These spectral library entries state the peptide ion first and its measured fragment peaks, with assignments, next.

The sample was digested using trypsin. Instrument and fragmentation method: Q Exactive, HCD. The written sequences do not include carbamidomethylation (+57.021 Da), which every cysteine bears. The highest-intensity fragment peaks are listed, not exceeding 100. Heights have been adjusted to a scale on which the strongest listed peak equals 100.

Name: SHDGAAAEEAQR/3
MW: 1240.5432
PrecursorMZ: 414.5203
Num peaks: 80
86.097 4
96.776 1
101.071 2 Imm-Q
102.055 11 Imm-E
110.071 13 Imm-H
112.087 1 Imm-R-NH3
115.086 2
129.102 17
130.085 2
141.101 11
143.081 1
143.117 1
147.112 4
155.081 2
158.092 2 y1-NH3+
159.112 2
169.096 17
173.091 4
175.118 11 y1+
187.107 1
200.102 1 internal GAA
201.086 2
204.134 2
220.082 10
225.097 3 b2+
229.154 4
230.112 2
232.139 1
234.613 2
238.092 100
240.133 7
241.080 1
242.161 3
244.128 1
244.164 9
245.112 1
258.623 3
284.123 2
286.149 3 y2-NH3+
290.146 1
294.651 1
303.175 3 y2+
305.181 5
312.119 1
340.123 1 b3+
355.160 1
357.186 2 y3-NH3+
374.212 11 y3+
386.215 1
396.233 4
405.195 4
420.207 2
440.177 4
458.234 1
468.180 5 b5+
474.266 2
485.244 2 y4-H2O+
498.267 1
503.256 12 y4+
511.224 2 a6+
513.225 2
516.239 11
521.208 2 b6-H2O+
527.211 1
539.218 13 b6+
563.261 2
577.264 1
585.771 2
588.296 14
596.278 1
600.262 1
610.254 6 b7+
614.286 4 y5-H2O+
632.294 6 y5+
659.332 11
690.339 2
692.297 3
703.334 1 y6+
730.370 9
739.299 2 b8+
Assignment confidence: 99%